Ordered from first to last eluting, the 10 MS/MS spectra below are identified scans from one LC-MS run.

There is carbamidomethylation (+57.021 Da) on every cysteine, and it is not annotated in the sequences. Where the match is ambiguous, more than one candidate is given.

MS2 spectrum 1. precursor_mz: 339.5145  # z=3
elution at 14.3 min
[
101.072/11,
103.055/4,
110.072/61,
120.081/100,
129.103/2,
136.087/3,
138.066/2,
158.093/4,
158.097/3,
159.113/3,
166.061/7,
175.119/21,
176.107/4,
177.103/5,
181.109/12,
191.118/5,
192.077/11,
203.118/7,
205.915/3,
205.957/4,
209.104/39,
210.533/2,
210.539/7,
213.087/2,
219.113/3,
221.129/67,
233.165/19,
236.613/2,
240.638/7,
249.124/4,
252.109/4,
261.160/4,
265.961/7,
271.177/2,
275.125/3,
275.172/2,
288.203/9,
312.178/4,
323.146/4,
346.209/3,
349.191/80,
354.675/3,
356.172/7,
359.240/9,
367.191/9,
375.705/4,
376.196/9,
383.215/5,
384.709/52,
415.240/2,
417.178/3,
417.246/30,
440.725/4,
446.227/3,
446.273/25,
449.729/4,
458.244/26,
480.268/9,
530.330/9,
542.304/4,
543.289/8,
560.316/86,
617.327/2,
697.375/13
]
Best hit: TFAHNSALR
Conf.: 99%
Order not shown by the fragments: none
Labelled peaks:
* 175.119 = y1
* 288.203 = y2
* 359.240 = y3
* 446.273 = y4
* 560.316 = y5
* 697.375 = y6
* 349.191 = y6²⁺
* 384.709 = y7²⁺
* 458.244 = y8²⁺
* 249.124 = b2
* 158.093 = y1-NH3
* 271.177 = y2-NH3
* 542.304 = y5-H2O
* 543.289 = y5-NH3
* 375.705 = y7-H2O²⁺
* 376.196 = y7-NH3²⁺
* 449.729 = y8-NH3²⁺
* 221.129 = a2
* 181.109 = AH-CO internal
* 191.118 = FA-CO internal
* 209.104 = AH internal
* 219.113 = FA internal
* 252.109 = HN internal
* 323.146 = AHN internal
* 356.172 = FAH internal
* 110.072 = immonium H
* 120.081 = immonium F

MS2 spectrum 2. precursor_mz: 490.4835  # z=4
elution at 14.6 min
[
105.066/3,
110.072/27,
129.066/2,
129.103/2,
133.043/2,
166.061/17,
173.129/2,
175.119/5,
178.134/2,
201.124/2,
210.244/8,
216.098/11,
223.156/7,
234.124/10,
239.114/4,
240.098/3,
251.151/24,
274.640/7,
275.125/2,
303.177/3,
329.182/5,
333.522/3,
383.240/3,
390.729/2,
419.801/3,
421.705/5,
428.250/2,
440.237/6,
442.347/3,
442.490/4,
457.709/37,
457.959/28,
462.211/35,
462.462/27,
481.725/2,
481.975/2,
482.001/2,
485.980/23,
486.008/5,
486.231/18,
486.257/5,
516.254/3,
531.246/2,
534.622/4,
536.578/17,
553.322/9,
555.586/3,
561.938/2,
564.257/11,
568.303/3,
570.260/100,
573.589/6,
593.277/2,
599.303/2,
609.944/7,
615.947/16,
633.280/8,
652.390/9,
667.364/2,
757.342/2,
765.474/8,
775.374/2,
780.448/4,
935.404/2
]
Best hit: IHTGERPYACPECGRR
Conf.: 90%
Order not shown by the fragments: G4-R6, P7-C10, P11-E12, C13-R15
Labelled peaks:
* 175.119 = y1
* 274.640 = y4²⁺
* 633.280 = y10²⁺
* 536.578 = y13³⁺
* 570.260 = y14³⁺
* 615.947 = y15³⁺
* 462.211 = y15⁴⁺
* 251.151 = b2
* 593.277 = b10²⁺
* 531.246 = y4-NH3
* 757.342 = y6-NH3
* 223.156 = a2
* 485.980 = prec-H2O⁴⁺
* 486.231 = prec-NH3⁴⁺
* 239.114 = HT internal
* 110.072 = immonium H
* 133.043 = immonium C(cam)
* 462.462 = y15⁴⁺ 13C

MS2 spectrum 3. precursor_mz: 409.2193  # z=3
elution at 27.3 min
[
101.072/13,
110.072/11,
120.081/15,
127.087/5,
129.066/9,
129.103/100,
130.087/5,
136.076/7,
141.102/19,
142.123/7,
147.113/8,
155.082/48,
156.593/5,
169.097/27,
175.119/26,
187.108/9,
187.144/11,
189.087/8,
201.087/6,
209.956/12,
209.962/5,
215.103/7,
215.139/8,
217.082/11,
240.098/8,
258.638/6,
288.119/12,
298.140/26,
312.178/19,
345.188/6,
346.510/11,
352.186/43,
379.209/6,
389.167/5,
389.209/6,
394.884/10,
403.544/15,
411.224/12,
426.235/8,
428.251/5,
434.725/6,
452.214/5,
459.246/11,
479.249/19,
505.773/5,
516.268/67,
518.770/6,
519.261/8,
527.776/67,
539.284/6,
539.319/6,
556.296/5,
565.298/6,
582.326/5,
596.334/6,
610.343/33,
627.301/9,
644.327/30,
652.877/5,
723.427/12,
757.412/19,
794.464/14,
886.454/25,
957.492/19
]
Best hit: (+43.01)-KPAELQGFHR
Conf.: 99%
Order not shown by the fragments: none
Labelled peaks:
* 175.119 = y1
* 312.178 = y2
* 156.593 = y2²⁺
* 459.246 = y3
* 516.268 = y4
* 258.638 = y4²⁺
* 644.327 = y5
* 757.412 = y6
* 379.209 = y6²⁺
* 886.454 = y7
* 957.492 = y8
* 479.249 = y8²⁺
* 527.776 = y9²⁺
* 352.186 = y9³⁺
* 582.326 = b5
* 627.301 = y5-NH3
* 434.725 = y7-H2O²⁺
* 518.770 = y9-H2O²⁺
* 519.261 = y9-NH3²⁺
* 452.214 = b4-NH3
* 565.298 = b5-NH3
* 403.544 = prec-NH3³⁺
* 141.102 = PA-CO internal
* 169.097 = PA internal
* 201.087 = AE internal
* 298.140 = PAE internal
* 411.224 = PAEL internal
* 539.284 = PAELQ internal
* 101.072 = immonium Q
* 110.072 = immonium H
* 120.081 = immonium F

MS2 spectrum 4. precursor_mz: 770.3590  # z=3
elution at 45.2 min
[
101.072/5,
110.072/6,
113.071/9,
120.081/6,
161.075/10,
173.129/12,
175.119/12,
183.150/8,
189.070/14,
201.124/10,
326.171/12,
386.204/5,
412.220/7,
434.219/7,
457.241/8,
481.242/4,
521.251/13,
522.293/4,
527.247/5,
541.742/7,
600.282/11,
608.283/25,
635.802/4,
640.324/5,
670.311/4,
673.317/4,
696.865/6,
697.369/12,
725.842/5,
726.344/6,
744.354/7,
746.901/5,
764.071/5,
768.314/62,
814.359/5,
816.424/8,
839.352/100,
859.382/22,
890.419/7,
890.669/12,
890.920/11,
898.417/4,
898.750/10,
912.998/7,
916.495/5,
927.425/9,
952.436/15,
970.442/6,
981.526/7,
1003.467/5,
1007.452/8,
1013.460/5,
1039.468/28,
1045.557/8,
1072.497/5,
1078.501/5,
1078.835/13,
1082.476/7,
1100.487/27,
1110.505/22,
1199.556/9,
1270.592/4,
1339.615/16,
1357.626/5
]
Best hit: SLGQASEADPSGVASIACSSCVR
Conf.: 99%
Order not shown by the fragments: S1-L2, G3-Q4, S6-E7, P10-G12, C21-V22
Labelled peaks:
* 175.119 = y1
* 434.219 = y3
* 521.251 = y4
* 608.283 = y5
* 768.314 = y6
* 839.352 = y7
* 952.436 = y8
* 1039.468 = y9
* 1110.505 = y10
* 725.842 = y14²⁺
* 201.124 = b2
* 386.204 = b4
* 457.241 = b5
* 673.317 = b7
* 744.354 = b8
* 859.382 = b9
* 1100.487 = b12
* 1199.556 = b13
* 1270.592 = b14
* 1357.626 = b15
* 527.247 = b6-NH3
* 726.344 = b8-H2O
* 1082.476 = b12-H2O
* 1339.615 = b15-H2O
* 173.129 = a2
* 1072.497 = a12
* 412.220 = PSGVA internal
* 101.072 = immonium Q

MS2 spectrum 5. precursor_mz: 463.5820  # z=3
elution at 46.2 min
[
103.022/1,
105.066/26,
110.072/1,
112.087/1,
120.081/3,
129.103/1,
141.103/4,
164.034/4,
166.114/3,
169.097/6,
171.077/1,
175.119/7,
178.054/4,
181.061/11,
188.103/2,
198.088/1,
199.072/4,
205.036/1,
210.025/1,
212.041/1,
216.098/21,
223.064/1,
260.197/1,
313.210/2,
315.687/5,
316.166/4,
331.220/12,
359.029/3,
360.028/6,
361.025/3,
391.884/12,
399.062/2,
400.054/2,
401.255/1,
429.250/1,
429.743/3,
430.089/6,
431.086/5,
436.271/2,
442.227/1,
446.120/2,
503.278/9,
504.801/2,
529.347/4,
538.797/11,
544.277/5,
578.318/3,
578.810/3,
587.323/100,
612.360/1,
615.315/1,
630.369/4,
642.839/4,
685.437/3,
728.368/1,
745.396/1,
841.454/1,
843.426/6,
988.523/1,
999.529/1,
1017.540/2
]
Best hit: SQPAFLDAIDRR
Conf.: 99%
Order not shown by the fragments: S1-Q2, A8-D10
Labelled peaks:
* 175.119 = y1
* 331.220 = y2
* 166.114 = y2²⁺
* 630.369 = y5
* 315.687 = y5²⁺
* 745.396 = y6
* 429.743 = y7²⁺
* 503.278 = y8²⁺
* 538.797 = y9²⁺
* 587.323 = y10²⁺
* 391.884 = y10³⁺
* 216.098 = b2
* 313.210 = y2-H2O
* 612.360 = y5-H2O
* 728.368 = y6-NH3
* 841.454 = y7-NH3
* 988.523 = y8-NH3
* 578.318 = y10-H2O²⁺
* 578.810 = y10-NH3²⁺
* 642.839 = y11-NH3²⁺
* 198.088 = b2-H2O
* 199.072 = b2-NH3
* 188.103 = a2
* 141.103 = PA-CO internal
* 169.097 = PA internal
* 316.166 = PAF internal
* 429.250 = PAFL internal
* 544.277 = PAFLD internal
* 615.315 = PAFLDA internal
* 112.087 = immonium R-NH3
* 120.081 = immonium F

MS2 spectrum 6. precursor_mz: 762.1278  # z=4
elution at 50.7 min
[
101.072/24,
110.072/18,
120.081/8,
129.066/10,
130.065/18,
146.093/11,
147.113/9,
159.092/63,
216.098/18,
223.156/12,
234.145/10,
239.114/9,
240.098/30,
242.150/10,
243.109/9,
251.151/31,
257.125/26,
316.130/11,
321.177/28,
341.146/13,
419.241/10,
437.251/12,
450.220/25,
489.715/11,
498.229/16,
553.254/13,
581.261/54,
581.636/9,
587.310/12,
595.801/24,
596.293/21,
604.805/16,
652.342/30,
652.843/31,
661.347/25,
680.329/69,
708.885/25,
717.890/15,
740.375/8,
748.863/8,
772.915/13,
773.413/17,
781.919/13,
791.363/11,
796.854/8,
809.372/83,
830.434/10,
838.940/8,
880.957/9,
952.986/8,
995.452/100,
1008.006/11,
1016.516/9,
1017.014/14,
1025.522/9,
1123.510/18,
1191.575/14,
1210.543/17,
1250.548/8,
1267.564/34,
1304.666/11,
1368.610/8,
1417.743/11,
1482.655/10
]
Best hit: NETKHLSVGKDIIQNTGSQWEVMESSK
Conf.: 98%
Order not shown by the fragments: N1-Q14
Labelled peaks:
* 147.113 = y1
* 234.145 = y2
* 321.177 = y3
* 450.220 = y4
* 581.261 = y5
* 680.329 = y6
* 809.372 = y7
* 995.452 = y8
* 498.229 = y8²⁺
* 1123.510 = y9
* 1210.543 = y10
* 1267.564 = y11
* 1368.610 = y12
* 1482.655 = y13
* 791.363 = y7-H2O
* 489.715 = y8-NH3²⁺
* 553.254 = y9-H2O²⁺
* 1250.548 = y11-NH3
* 796.854 = y14-H2O²⁺
* 216.098 = a2
* 223.156 = HL-CO internal
* 242.150 = IQ internal
* 243.109 = QN internal
* 251.151 = HL internal
* 316.130 = WE internal
* 437.251 = HLSV internal
* 101.072 = immonium Q
* 110.072 = immonium H
* 159.092 = immonium W

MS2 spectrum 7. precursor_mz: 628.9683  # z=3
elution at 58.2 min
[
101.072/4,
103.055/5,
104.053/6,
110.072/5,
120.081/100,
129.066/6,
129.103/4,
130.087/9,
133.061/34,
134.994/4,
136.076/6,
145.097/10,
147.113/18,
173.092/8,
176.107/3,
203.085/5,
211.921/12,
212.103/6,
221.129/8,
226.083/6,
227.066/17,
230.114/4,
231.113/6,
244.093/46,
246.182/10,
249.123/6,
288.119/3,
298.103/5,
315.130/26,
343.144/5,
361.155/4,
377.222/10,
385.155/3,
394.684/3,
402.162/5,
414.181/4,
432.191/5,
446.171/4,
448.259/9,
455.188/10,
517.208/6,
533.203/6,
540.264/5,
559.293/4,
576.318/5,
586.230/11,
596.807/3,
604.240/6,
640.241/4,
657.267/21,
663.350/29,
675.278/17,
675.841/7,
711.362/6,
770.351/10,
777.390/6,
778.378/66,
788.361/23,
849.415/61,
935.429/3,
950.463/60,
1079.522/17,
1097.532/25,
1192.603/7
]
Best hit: DQAMASALFTADSQAMVK
Conf.: 99%
Order not shown by the fragments: D1-Q2
Labelled peaks:
* 147.113 = y1
* 246.182 = y2
* 377.222 = y3
* 448.259 = y4
* 576.318 = y5
* 663.350 = y6
* 778.378 = y7
* 849.415 = y8
* 950.463 = y9
* 1097.532 = y10
* 244.093 = b2
* 315.130 = b3
* 446.171 = b4
* 517.208 = b5
* 604.240 = b6
* 675.278 = b7
* 788.361 = b8
* 935.429 = b9
* 129.103 = y1-H2O
* 130.087 = y1-NH3
* 559.293 = y5-NH3
* 1079.522 = y10-H2O
* 540.264 = y10-H2O²⁺
* 1192.603 = y11-H2O
* 596.807 = y11-H2O²⁺
* 675.841 = y13-H2O²⁺
* 711.362 = y14-H2O²⁺
* 226.083 = b2-H2O
* 227.066 = b2-NH3
* 298.103 = b3-NH3
* 586.230 = b6-H2O
* 657.267 = b7-H2O
* 770.351 = b8-H2O
* 145.097 = TA-CO internal
* 173.092 = TA internal
* 203.085 = AM internal
* 212.103 = ASA-H2O internal
* 221.129 = FT-CO internal
* 230.114 = ASA internal
* 231.113 = FT-H2O internal
* 249.123 = FT internal
* 288.119 = TAD internal
* 361.155 = AMAS internal
* 402.162 = ADSQ internal
* 101.072 = immonium Q
* 104.053 = immonium M
* 120.081 = immonium F

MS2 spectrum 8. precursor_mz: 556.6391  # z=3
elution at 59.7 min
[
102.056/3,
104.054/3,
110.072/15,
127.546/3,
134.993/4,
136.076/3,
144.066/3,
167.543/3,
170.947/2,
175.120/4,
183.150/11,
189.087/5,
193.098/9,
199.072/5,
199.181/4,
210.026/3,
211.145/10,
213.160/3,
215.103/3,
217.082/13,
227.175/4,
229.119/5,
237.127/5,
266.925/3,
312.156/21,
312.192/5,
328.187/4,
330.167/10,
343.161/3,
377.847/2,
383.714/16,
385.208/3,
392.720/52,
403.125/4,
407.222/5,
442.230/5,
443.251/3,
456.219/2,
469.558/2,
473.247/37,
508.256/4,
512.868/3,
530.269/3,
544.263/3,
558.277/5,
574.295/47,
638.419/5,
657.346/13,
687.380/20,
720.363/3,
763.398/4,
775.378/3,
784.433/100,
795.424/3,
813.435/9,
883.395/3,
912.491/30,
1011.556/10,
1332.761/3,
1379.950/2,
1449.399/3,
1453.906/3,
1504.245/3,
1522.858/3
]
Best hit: DTIIDVVGAPLTPNSR
Conf.: 99%
Order not shown by the fragments: D1-T2, P13-S15
Labelled peaks:
* 175.120 = y1
* 473.247 = y4
* 237.127 = y4²⁺
* 574.295 = y5
* 687.380 = y6
* 784.433 = y7
* 392.720 = y7²⁺
* 912.491 = y9
* 1011.556 = y10
* 217.082 = b2
* 330.167 = b3
* 443.251 = b4
* 558.277 = b5
* 657.346 = b6
* 813.435 = b8
* 456.219 = y4-NH3
* 383.714 = y7-H2O²⁺
* 199.072 = b2-H2O
* 312.156 = b3-H2O
* 795.424 = b8-H2O
* 189.087 = a2
* 183.150 = PL-CO internal
* 199.181 = II-CO internal
* 211.145 = PL internal
* 215.103 = DV internal
* 227.175 = II internal
* 229.119 = ID internal
* 312.192 = PLT internal
* 328.187 = IDV internal

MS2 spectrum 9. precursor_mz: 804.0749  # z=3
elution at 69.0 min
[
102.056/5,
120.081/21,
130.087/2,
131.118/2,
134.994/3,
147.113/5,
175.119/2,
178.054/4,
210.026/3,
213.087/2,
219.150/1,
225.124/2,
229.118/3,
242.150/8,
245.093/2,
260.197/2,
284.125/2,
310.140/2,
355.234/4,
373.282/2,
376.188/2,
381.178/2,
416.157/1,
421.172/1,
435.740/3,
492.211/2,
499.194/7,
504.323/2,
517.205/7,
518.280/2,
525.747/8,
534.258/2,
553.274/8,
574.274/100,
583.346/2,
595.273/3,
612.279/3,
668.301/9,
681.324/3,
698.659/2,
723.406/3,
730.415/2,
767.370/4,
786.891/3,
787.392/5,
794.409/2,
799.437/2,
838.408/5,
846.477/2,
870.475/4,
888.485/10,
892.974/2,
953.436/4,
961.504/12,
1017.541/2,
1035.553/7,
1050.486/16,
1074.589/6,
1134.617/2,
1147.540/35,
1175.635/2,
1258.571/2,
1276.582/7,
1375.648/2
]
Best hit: LQLVEFSAFVEPPDAVDSYQR
Conf.: 99%
Order not shown by the fragments: L1-Q2, V4-E5, S7-A8, S18-Q20
Labelled peaks:
* 175.119 = y1
* 553.274 = y4
* 668.301 = y5
* 767.370 = y6
* 838.408 = y7
* 953.436 = y8
* 1050.486 = y9
* 525.747 = y9²⁺
* 1147.540 = y10
* 574.274 = y10²⁺
* 1276.582 = y11
* 1375.648 = y12
* 242.150 = b2
* 355.234 = b3
* 583.346 = b5
* 730.415 = b6
* 888.485 = b8
* 1035.553 = b9
* 1134.617 = b10
* 1258.571 = y11-H2O
* 225.124 = b2-NH3
* 799.437 = b7-H2O
* 870.475 = b8-H2O
* 1017.541 = b9-H2O
* 213.087 = PD internal
* 229.118 = VE internal
* 284.125 = PDA internal
* 310.140 = PPD internal
* 376.188 = VEF internal
* 381.178 = PPDA internal
* 595.273 = PPDAVD internal
* 102.056 = immonium E
* 120.081 = immonium F

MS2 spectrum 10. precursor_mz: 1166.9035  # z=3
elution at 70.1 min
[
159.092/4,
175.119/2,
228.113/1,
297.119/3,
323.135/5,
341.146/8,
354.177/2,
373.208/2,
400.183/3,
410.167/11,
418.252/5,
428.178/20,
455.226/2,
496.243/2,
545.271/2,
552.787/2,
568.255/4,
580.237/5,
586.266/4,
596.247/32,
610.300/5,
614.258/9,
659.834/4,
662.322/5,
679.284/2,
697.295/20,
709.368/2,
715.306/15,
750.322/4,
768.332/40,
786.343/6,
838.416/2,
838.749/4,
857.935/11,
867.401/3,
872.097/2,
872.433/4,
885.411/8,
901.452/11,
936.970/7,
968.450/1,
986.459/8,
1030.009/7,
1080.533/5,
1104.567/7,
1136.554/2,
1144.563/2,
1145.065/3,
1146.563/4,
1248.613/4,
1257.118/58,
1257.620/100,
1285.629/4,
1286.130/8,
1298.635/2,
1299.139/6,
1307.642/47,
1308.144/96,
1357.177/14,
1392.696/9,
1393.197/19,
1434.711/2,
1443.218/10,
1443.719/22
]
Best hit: (-17.03)-QTQSWTAVTPQQTWASPAEVVDLTLDEDSRR
Conf.: 99%
Order not shown by the fragments: Q1-Q3, P10-Q11, P17-E19, T24-D26, E27-D28, S29-R30
Labelled peaks:
* 175.119 = y1
* 418.252 = y3
* 662.322 = y5
* 496.243 = y8²⁺
* 1104.567 = y9
* 552.787 = y9²⁺
* 610.300 = y10²⁺
* 659.834 = y11²⁺
* 709.368 = y12²⁺
* 857.935 = y15²⁺
* 901.452 = y16²⁺
* 936.970 = y17²⁺
* 1030.009 = y18²⁺
* 1080.533 = y19²⁺
* 1144.563 = y20²⁺
* 1257.118 = y22²⁺
* 1307.642 = y23²⁺
* 1357.177 = y24²⁺
* 1392.696 = y25²⁺
* 1443.218 = y26²⁺
* 341.146 = b3
* 428.178 = b4
* 614.258 = b5
* 715.306 = b6
* 786.343 = b7
* 885.411 = b8
* 986.459 = b9
* 1248.613 = y22-NH3²⁺
* 1298.635 = y23-H2O²⁺
* 1299.139 = y23-NH3²⁺
* 1434.711 = y26-NH3²⁺
* 323.135 = b3-H2O
* 410.167 = b4-H2O
* 596.247 = b5-H2O
* 697.295 = b6-H2O
* 768.332 = b7-H2O
* 867.401 = b8-H2O
* 968.450 = b9-H2O
* 400.183 = a4
* 586.266 = a5
* 354.177 = PQQ internal
* 373.208 = TAVT internal
* 455.226 = TPQQ internal
* 159.092 = immonium W
* 1145.065 = y20²⁺ 13C
* 1257.620 = y22²⁺ 13C
* 1308.144 = y23²⁺ 13C
* 1393.197 = y25²⁺ 13C
* 1443.719 = y26²⁺ 13C

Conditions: The sample was sourced from Homo sapiens. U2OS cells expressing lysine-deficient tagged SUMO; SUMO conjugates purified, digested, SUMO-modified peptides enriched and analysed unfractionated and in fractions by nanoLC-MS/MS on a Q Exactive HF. Conditions of this sample: strain: U2OS; material: cells; method: Q Exactive HF; fraction: F4. Digestion was done with trypsin. For these spectra the fragmentation method was HCD.